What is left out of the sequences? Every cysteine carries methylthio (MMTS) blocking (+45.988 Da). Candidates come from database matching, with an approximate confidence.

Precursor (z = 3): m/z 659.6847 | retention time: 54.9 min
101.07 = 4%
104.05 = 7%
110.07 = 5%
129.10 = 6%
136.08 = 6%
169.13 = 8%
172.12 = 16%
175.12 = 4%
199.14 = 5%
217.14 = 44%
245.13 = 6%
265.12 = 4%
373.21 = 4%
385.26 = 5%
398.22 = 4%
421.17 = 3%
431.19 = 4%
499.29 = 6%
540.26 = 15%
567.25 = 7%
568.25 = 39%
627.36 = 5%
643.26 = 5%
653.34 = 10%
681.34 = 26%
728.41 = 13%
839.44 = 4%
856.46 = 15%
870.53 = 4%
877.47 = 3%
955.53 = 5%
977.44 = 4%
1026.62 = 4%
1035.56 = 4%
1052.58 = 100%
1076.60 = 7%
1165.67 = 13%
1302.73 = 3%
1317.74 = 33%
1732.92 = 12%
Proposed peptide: MIPADFHIPVQTQNPIR [0.99]
Modifications: none
Molecular formula: C89H141N25O24S
Error: +1.0 ppm
Matched intensity: 69%
Cleavages seen: 10 of 16
Precursor neutral mass: 1976.032 Da
Interpreted peaks:
101.07 = 4% = imm Q
104.05 = 7% = imm M
110.07 = 5% = imm H
129.10 = 6% = none
136.08 = 6% = none
169.13 = 8% = none
172.12 = 16% = none
175.12 = 4% = y1
199.14 = 5% = none
217.14 = 44% = a2
245.13 = 6% = b2
265.12 = 4% = none
373.21 = 4% = none
385.26 = 5% = y3
398.22 = 4% = int FHI
421.17 = 3% = none
431.19 = 4% = int PADF
499.29 = 6% = none
540.26 = 15% = none
567.25 = 7% = none
568.25 = 39% = int PADFH
627.36 = 5% = y5
643.26 = 5% = none
653.34 = 10% = none
681.34 = 26% = int PADFHI
728.41 = 13% = y6
839.44 = 4% = y7-NH3
856.46 = 15% = y7
870.53 = 4% = none
877.47 = 3% = none
955.53 = 5% = y8
977.44 = 4% = none
1026.62 = 4% = none
1035.56 = 4% = y9-NH3
1052.58 = 100% = y9
1076.60 = 7% = none
1165.67 = 13% = y10
1302.73 = 3% = y11
1317.74 = 33% = none
1732.92 = 12% = y15

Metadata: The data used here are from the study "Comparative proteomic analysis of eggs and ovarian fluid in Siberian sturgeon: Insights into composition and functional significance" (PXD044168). Biological source: Acipenser baerii. Comparative proteomic study of eggs and ovarian fluid collected from the same five hormonally stimulated Siberian sturgeon females in the spawning season. The aim was to characterise the protein composition of both materials and identify differentially abundant proteins and their functions. Proteins were subjected to digestion with trypsin. The spectra were recorded on Orbitrap Exploris 480.